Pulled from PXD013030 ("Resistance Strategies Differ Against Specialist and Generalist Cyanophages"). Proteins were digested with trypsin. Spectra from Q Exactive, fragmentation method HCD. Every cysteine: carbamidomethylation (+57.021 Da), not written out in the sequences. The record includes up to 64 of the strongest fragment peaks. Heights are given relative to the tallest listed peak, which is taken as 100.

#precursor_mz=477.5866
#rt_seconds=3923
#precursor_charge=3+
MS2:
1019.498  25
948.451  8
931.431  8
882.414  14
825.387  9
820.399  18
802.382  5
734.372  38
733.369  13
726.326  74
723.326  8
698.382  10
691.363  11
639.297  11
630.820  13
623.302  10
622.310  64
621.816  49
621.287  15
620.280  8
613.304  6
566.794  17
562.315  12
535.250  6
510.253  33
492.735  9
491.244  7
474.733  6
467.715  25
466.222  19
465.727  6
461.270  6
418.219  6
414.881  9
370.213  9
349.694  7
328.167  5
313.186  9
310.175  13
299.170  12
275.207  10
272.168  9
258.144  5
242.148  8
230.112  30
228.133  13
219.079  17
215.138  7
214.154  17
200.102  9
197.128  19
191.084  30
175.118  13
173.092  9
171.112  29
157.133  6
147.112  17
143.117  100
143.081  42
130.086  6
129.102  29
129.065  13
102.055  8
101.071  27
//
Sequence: AVQLAQEETGEKK (99%)
Modified residues: none | Mass error: -2.3 ppm | Bond coverage: 10 of 12 | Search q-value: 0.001
Peak annotations: 101.071 imm(Q), 102.055 imm(E), 129.102 y1-H2O, 130.086 y1-NH3, 143.117 a2, 147.112 y1, 171.112 b2, 200.102 int AQ, 214.154 int QL-CO, 228.133 int VQ, 242.148 int QL, 258.144 int EK, 275.207 y2, 299.170 b3, 313.186 int QLA, 461.270 y4, 465.727 y8-H2O^2, 466.222 y8-NH3^2, 474.733 y8^2, 510.253 y9^2, 562.315 y5, 566.794 y10^2, 621.816 y11-H2O^2, 622.310 y11-NH3^2, 630.820 y11^2, 691.363 y6, 802.382 y7-H2O, 820.399 y7, 931.431 y8-NH3, 948.451 y8, 1019.498 y9